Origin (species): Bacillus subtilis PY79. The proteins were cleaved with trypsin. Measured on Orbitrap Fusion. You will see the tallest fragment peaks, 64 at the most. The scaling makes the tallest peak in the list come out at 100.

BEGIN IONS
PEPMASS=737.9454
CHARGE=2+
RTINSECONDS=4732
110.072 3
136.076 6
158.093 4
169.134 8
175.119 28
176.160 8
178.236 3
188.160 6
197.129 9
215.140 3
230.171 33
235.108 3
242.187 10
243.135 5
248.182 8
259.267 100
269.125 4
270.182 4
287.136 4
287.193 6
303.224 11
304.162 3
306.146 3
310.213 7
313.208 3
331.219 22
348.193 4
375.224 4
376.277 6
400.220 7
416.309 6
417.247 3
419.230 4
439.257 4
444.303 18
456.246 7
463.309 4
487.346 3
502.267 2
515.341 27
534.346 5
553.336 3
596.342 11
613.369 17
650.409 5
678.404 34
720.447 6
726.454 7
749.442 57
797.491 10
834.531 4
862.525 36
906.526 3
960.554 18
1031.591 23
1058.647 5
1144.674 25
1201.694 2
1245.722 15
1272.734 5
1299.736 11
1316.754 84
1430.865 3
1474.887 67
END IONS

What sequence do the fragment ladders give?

The precursor ion (m/z 737.9454, charge 2+) has a neutral mass of 1473.876 Da.

Take water plus a proton (19.018) as the start and read the y series from the C-terminus:
y1 175.119: +156.101 = R
y2 304.162: +129.043 = E
y3 417.247: +113.085 = L/I
y5 613.369: +196.122 = a gap, perhaps P + V
y6 726.454: +113.085 = L/I
y7 797.491: +71.037 = A
y8 960.554: +163.063 = Y
y9 1031.591: +71.037 = A
y10 1144.674: +113.083 = L/I
Step from the last y ion to MH+: 330.21 = T with the terminal +229.16

Stepping through the b ions from the N-terminus, beginning from a proton (1.007):
b1 331.219: +330.212 = T with the terminal +229.16
b2 444.303: +113.084 = L/I
b3 515.341: +71.038 = A
b4 678.404: +163.063 = Y
b5 749.442: +71.038 = A
b6 862.525: +113.083 = L/I
b8 1058.647: +196.122 = a gap, perhaps P + V
From the final b ion to the full peptide (MH+, water subtracted): 398.23 = an unresolved gap

So far the sequence reads (+229.16)-TLAYAL[196.122]LER, with masses in place of the unread parts. Each L may be isoleucine.

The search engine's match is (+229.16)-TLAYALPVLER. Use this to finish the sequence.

196.122 = PV (calculated 196.121)
Its calculated mass is 1473.876 Da, and the precursor gives 1473.876.

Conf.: 99%
Peak identities: 136.08 -> immonium Y, 158.09 -> y1-NH3, 169.13 -> int. PV-CO, 175.12 -> y1, 197.13 -> int. PV, 215.14 -> int. LE-CO, 230.17 -> tag ion, 235.11 -> int. AY, 243.14 -> int. LE, 287.14 -> y2-NH3, 303.22 -> a1, 304.16 -> y2, 306.15 -> int. AYA, 310.21 -> int. LPV, 331.22 -> b1, 348.19 -> int. LAY, 400.22 -> y3-NH3, 416.31 -> a2, 417.25 -> y3, 419.23 -> int. LAYA, 439.26 -> int. PVLE, 444.30 -> b2, 487.35 -> a3, 515.34 -> b3, 596.34 -> y5-NH3, 613.37 -> y5, 650.41 -> a4, 678.40 -> b4, 726.45 -> y6, 749.44 -> b5, 797.49 -> y7, 834.53 -> a6, 862.53 -> b6, 960.55 -> y8, 1031.59 -> y9, 1058.65 -> b8, 1144.67 -> y10, 1474.89 -> p